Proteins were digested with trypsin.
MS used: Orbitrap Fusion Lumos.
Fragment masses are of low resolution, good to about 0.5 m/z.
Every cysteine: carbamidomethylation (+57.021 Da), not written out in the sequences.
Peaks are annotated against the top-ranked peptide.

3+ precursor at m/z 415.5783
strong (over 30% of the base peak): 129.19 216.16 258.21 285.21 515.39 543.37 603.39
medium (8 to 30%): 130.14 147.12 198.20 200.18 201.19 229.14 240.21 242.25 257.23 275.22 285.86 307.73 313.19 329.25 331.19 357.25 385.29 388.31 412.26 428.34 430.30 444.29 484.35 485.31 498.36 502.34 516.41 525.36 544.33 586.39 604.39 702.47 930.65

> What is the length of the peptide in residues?
Number of residues: 11.

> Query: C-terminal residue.
Lysine (K).

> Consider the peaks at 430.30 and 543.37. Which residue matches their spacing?
The difference is 113.07, which corresponds to leucine or isoleucine (L/I), residue mass 113.08.

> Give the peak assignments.
mz,ion
129.19,y1-H2O+
147.12,y1+
257.23,y2-H2O+
258.21,y2-NH3+
275.22,y2+
388.31,y3+
412.26,b4-H2O+
430.30,b4+
484.35,y4-H2O+
485.31,y4-NH3+
502.34,y4+
525.36,b5-H2O+
543.37,b5+
544.33,b5+ 13C
586.39,y5-NH3+
603.39,y5+
604.39,y5+ 13C
702.47,y6+
930.65,y8+

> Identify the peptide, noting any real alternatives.
VSKDLVTNLQK, probability 99%

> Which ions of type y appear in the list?
y1, y2, y3, y4, y5, y6 and y8.

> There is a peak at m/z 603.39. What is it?
The peak at m/z 603.39 is the ion y5+, which here means the last 5 residues (TNLQK), charge 1+.